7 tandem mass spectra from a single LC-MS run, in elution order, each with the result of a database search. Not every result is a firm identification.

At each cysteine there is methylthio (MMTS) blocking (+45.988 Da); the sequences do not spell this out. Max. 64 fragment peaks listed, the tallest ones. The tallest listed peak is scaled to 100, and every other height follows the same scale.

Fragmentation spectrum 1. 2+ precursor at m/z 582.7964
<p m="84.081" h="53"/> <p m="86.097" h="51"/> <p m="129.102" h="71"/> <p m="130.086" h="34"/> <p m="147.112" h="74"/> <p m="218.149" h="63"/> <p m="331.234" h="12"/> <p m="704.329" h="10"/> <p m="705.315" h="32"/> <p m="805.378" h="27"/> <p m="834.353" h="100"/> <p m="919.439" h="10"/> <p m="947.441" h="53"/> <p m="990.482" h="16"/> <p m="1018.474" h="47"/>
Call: SSTTRGDEIAK
Assignment confidence: 0.90
Modifications: none | Monoisotopic mass: 1163.5782 Da | Precursor error: +0.0 ppm
Fragment matches:
* 147.112 = y1
* 218.149 = y2
* 331.234 = y3
* 705.315 = b7
* 834.353 = b8
* 947.441 = b9
* 1018.474 = b10
* 129.102 = y1-H2O
* 130.086 = y1-NH3
* 919.439 = a9
* 990.482 = a10
* 84.081 = immonium K-NH3
* 86.097 = immonium L/I

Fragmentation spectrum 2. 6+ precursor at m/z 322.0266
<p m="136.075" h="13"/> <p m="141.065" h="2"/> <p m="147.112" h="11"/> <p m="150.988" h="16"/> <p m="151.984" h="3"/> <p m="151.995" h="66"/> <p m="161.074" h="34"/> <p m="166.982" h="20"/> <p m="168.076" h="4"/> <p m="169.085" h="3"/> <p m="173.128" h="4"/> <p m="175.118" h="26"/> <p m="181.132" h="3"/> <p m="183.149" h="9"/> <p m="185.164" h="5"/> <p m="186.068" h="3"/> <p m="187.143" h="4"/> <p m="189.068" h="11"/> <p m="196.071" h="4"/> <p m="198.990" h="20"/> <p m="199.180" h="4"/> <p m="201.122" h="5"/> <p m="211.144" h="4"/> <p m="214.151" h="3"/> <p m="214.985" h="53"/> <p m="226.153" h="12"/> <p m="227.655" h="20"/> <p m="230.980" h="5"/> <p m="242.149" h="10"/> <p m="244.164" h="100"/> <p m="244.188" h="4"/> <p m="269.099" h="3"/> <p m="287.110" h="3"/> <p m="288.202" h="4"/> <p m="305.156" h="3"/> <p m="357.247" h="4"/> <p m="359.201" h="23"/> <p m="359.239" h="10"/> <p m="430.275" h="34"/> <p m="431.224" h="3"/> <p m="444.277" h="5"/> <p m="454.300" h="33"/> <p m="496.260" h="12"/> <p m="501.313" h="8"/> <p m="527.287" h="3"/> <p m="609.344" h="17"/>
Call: unassigned

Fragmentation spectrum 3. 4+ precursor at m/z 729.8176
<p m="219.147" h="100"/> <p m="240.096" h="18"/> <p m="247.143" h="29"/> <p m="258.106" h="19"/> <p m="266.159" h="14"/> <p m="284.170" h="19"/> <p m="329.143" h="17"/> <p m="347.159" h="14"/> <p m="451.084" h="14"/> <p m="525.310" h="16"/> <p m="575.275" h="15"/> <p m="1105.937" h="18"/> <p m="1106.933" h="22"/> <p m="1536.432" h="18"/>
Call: VFSTSAIDEDNENEHQDDTEDQIHK
Assignment confidence: 0.60
Fragment matches:
* 284.170 = y2
* 525.310 = y4
* 1105.937 = y18²⁺
* 247.143 = b2
* 266.159 = y2-H2O
* 575.275 = b6-H2O
* 219.147 = a2
* 347.159 = int STSA

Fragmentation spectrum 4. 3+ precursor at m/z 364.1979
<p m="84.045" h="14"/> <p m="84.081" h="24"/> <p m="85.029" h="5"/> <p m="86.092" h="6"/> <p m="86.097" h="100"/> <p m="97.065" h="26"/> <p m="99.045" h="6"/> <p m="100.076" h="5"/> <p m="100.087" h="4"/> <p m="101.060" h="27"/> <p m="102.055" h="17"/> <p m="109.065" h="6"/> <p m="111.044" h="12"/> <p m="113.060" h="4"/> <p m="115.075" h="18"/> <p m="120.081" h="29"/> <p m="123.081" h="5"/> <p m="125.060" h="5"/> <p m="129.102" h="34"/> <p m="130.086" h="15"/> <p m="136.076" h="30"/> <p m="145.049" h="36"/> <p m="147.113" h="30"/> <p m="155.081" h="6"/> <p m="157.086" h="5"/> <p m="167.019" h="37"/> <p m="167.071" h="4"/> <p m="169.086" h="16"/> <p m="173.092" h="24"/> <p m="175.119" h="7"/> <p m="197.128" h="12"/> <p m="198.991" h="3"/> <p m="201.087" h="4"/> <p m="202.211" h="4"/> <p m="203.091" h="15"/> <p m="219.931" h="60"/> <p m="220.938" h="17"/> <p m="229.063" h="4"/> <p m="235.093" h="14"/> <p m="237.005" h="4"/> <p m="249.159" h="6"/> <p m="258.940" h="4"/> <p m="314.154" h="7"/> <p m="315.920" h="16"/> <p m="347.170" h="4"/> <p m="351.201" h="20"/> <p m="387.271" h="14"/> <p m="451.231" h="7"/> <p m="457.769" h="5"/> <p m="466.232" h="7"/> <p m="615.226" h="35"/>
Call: unidentified

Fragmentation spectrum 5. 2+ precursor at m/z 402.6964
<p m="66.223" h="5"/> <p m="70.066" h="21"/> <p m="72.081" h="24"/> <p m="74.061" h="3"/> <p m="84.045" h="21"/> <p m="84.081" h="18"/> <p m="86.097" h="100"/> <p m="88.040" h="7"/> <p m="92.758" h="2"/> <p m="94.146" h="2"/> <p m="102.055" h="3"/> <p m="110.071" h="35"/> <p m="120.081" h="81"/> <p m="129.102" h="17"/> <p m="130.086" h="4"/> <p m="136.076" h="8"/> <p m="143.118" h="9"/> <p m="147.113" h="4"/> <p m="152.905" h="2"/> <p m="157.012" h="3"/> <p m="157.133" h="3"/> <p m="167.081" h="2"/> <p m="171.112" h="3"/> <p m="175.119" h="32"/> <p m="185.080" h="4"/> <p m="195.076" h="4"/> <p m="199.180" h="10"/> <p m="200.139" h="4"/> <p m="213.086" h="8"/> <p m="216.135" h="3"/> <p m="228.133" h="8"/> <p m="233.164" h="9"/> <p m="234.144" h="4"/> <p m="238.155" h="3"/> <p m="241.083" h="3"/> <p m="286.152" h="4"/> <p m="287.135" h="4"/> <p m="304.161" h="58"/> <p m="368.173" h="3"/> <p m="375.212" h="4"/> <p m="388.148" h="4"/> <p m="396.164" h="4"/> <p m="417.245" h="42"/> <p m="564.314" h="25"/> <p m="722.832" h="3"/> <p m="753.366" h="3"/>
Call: no confident match

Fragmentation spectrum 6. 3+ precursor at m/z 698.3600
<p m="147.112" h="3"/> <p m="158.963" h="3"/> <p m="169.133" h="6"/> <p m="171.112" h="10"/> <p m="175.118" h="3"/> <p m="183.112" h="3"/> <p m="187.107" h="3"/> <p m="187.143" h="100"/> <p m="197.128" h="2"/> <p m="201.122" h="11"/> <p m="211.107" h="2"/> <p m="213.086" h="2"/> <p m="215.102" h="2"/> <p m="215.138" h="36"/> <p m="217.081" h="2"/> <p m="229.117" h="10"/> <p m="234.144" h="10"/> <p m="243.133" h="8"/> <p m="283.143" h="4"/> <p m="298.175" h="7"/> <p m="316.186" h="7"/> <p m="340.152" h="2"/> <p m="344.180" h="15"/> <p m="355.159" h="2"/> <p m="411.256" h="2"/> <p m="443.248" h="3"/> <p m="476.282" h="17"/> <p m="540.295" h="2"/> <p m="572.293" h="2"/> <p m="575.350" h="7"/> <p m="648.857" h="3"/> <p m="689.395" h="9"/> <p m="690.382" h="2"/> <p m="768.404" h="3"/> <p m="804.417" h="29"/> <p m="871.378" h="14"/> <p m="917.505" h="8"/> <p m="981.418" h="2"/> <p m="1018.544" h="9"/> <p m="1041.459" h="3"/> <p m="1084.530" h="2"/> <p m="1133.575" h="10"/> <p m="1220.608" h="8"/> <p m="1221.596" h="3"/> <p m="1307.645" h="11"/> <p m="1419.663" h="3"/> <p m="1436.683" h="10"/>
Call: unassigned

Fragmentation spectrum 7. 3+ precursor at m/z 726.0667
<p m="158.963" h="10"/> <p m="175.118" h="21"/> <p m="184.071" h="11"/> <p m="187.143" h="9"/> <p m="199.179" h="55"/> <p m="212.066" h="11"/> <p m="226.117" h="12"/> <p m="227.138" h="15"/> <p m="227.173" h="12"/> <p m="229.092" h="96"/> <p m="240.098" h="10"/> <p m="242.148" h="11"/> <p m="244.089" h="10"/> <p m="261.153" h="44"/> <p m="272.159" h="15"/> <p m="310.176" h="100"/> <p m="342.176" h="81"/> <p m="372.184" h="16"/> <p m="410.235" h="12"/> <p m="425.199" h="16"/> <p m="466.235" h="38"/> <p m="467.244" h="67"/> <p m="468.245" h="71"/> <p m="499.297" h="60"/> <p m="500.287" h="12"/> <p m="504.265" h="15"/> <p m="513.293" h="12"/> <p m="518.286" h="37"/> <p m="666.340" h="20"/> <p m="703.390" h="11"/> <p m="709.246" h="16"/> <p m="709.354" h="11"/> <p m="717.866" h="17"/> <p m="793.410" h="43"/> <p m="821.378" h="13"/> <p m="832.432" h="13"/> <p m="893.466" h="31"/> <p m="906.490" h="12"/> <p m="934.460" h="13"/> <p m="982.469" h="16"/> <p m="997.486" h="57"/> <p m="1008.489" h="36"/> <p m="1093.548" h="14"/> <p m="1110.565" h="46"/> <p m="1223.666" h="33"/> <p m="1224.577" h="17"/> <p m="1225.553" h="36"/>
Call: unknown

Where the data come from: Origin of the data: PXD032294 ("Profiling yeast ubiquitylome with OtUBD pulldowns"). This one is from Saccharomyces cerevisiae. Sample details: material: whole cell lysate, affinity pulldown eluate; medium: YPD; time: mid-exponential phase. Enzyme: trypsin. Acquired on Q Exactive.